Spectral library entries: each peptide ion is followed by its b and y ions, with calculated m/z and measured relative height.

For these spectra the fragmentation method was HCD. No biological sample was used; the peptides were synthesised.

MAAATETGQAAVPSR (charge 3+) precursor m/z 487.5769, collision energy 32
175.12 : 37 y1
180.11 : 3 y3++
203.08 : 13 b2
229.64 : 5 y4++
262.15 : 3 y2
274.12 : 12 b3
345.16 : 5 b4
359.20 : 100 y3
446.21 : 3 b5
458.27 : 34 y4
529.31 : 48 y5
575.25 : 8 b6
594.30 : 5 y12++
600.35 : 34 y6
665.34 : 17 y14++
676.30 : 6 b7
728.40 : 4 y7
785.43 : 9 y8
861.38 : 8 b9
886.47 : 8 y9
932.41 : 5 b10

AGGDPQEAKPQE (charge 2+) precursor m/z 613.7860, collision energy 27
129.07 : 4 b2
186.09 : 4 b3
301.11 : 26 b4
373.17 : 16 y3
398.17 : 3 b5
415.21 : 3 y7++
463.73 : 100 y8++
501.27 : 9 y4
521.25 : 5 y9++
526.23 : 6 b6
572.30 : 11 y5
655.27 : 7 b7
701.35 : 14 y6
726.31 : 7 b8
829.41 : 3 y7
854.40 : 7 b9
926.46 : 31 y8

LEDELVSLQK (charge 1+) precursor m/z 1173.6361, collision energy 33
147.11 : 4 y1
243.13 : 19 b2
275.17 : 21 y2
358.16 : 61 b3
388.26 : 22 y3
475.29 : 100 y4
487.20 : 65 b4
574.36 : 33 y5
600.29 : 38 b5
687.44 : 12 y6
699.36 : 18 b6
786.39 : 13 b7
816.48 : 11 y7
899.47 : 6 b8
931.51 : 9 y8
1060.55 : 3 y9

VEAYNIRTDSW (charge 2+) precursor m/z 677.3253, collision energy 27
205.10 : 14 y1
229.12 : 68 b2
292.13 : 11 y2
300.16 : 28 b3
463.22 : 3 b4
508.20 : 1 y4
527.75 : 3 y8++
531.76 : 1 b9++
563.27 : 6 y9++
577.26 : 3 b5
627.79 : 2 y10++
664.30 : 28 y5
690.35 : 2 b6
777.39 : 16 y6
846.45 : 6 b7
891.43 : 47 y7
947.49 : 2 b8
1054.50 : 42 y8
1062.52 : 12 b9
1125.53 : 100 y9
1149.55 : 11 b10
1254.57 : 16 y10

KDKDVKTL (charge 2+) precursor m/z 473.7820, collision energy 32
132.10 : 19 y1
233.15 : 100 y2
244.13 : 33 b2
357.71 : 43 b6++
361.24 : 17 y3
372.22 : 14 b3
408.23 : 62 b7++
409.73 : 12 y7++
460.31 : 12 y4
487.25 : 26 b4
586.32 : 67 b5
703.43 : 17 y6
714.41 : 59 b6
818.46 : 34 y7

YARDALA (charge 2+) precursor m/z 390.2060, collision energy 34
203.14 : 7 y2
235.11 : 2 b2
253.62 : 5 b4++
289.14 : 5 b5++
391.21 : 7 b3
506.24 : 33 b4
545.30 : 10 y5
577.27 : 100 b5
616.34 : 15 y6
690.36 : 31 b6

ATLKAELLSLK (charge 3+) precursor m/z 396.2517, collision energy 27
147.11 : 25 y1
173.09 : 23 b2
230.66 : 5 y4++
260.20 : 15 y2
287.20 : 1 y5++
307.68 : 2 b6++
347.23 : 58 y3
414.27 : 8 b4
451.29 : 69 y8++
460.31 : 44 y4
485.31 : 5 b5
507.83 : 55 y9++
520.82 : 1 b10++
558.36 : 66 y10++
573.40 : 17 y5
614.35 : 36 b6
702.44 : 16 y6
727.43 : 22 b7
773.48 : 100 y7
901.57 : 30 y8

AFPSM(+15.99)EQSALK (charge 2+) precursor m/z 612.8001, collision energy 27
147.11 : 2 y1
219.11 : 4 b2
503.75 : 100 y9++
577.28 : 3 y10++
675.37 : 1 y6
822.40 : 3 y7
909.43 : 4 y8
1006.49 : 15 y9